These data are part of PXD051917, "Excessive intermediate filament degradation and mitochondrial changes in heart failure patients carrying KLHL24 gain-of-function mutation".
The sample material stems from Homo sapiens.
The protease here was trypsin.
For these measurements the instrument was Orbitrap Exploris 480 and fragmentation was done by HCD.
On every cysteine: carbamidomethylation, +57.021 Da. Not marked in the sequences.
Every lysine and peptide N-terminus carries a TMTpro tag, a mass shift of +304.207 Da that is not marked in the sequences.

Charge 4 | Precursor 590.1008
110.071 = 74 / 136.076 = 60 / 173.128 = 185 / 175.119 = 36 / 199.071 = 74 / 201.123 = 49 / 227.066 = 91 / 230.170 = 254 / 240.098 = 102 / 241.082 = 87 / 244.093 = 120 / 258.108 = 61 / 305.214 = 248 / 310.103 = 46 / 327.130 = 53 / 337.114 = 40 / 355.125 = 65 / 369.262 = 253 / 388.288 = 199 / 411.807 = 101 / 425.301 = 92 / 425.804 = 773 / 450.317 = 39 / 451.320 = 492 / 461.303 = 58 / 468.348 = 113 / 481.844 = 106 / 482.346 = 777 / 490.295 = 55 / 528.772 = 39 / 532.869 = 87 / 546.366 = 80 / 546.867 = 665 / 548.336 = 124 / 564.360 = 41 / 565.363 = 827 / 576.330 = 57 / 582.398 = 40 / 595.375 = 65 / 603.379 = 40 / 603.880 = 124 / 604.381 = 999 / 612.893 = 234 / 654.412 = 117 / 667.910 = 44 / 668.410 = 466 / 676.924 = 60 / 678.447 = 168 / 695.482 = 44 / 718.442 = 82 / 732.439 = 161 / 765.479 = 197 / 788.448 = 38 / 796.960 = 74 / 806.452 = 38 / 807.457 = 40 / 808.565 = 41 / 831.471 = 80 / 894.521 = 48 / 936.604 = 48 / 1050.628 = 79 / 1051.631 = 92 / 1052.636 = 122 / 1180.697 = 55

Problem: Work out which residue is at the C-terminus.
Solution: Residue: lysine (K).

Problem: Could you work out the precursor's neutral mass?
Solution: Taking the proton mass 1.00728 off the m/z and then multiplying by 4 gives 2356.374 Da.

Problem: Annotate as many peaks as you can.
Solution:
173.128: int. SL-28
201.123: int. SL
240.098: int. QE-18
244.093: int. DQ
258.108: int. QE
305.214: cleaved tag
369.262: b1^2+
425.804: b2^2+
451.320: y1
482.346: b3^2+
546.867: b4^2+
548.336: y2-17
565.363: y2
595.375: b5-18^2+
604.381: b5^2+
668.410: b6^2+
678.447: y3
732.439: b7^2+
765.479: y4
788.448: b8-17^2+
796.960: b8^2+
831.471: b9-18^2+
894.521: y5

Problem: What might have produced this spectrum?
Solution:
1. KIIEDQQESLNK (firm)

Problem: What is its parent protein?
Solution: Lupus La protein (SSB, P05455), residues 317 to 328.

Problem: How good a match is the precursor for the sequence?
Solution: The error is -1.8 ppm relative to the theoretical m/z of 590.1019.

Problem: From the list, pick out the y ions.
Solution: y1, y2, y3, y4 and y5.

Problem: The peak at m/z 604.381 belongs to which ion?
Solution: m/z 604.381 is labelled b5^2+, which refers to the first 5 residues (KIIED), charge 2+.